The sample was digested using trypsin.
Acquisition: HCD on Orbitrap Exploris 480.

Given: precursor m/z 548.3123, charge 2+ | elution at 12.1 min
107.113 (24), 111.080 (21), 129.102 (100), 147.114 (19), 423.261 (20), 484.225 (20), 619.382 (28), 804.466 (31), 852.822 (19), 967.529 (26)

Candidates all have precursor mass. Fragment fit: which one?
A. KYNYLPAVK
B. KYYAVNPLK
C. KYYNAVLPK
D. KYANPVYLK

D
Matches (b and y ions) = 3 for A, 3 for B, 3 for C and 5 for D.

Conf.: 0.99
Labelled peaks: y1 = 147.114, y3 = 423.261, y5 = 619.382, y7 = 804.466, y8 = 967.529, y1-H2O = 129.102